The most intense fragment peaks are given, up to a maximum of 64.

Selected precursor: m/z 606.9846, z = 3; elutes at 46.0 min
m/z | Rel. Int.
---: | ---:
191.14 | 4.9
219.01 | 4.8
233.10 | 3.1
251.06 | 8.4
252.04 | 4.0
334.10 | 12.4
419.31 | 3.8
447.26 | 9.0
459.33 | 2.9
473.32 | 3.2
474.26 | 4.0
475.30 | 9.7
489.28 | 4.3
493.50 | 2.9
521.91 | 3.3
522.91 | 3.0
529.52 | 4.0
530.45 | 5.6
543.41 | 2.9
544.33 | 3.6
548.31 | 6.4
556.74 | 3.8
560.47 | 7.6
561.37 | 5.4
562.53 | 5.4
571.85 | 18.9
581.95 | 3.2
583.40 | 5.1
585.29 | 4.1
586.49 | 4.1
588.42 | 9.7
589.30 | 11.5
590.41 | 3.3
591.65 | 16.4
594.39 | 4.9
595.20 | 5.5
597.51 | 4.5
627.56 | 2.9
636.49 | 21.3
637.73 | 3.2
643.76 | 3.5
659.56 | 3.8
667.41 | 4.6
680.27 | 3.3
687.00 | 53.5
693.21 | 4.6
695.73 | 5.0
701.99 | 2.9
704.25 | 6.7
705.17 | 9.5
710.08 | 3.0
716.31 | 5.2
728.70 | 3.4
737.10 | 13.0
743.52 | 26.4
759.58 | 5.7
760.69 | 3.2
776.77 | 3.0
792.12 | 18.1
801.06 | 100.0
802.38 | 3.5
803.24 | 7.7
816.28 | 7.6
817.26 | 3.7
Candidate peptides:
  AFDLTEGDTPIAEALKK, probability 99%
Modifications: none | Chemical formula: C81H131N19O28 | Monoisotopic mass: 1817.9411 Da | Explained intensity: 53% | Bond coverage: 6 of 16 | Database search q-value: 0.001 | From protein: Uncharacterized sugar epimerase YhfK (yhfK, O07609) | Protein positions: 197-213 | Organism: Bacillus subtilis | Precursor neutral mass: 1817.932 Da | Residues whose order the peaks leave open: A1-F2, E6-A12, A14-K17
Peak identities:
ion	m/z
y15^2	801.06
y13^2	687.00
y14^2	743.52
y12^2	636.49
y11^2 or b11-H2O^2	571.85
y15-H2O^2	792.12
b3	334.10
y5	588.42
b4	447.26
b5	548.31
a2	191.14
b2	219.01
y4	459.33

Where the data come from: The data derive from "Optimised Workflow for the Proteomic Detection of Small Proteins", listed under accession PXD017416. The sample was sourced from Bacillus subtilis subsp. subtilis str. 168. Experimental condition: strain: 168 trp+; material: cells (intracellular proteins); extract: Arg-C digest; method: LTQ Orbitrap Elite, CID. Note that fragmentation was by CID. The fragment scans are low resolution (about ±0.5 m/z).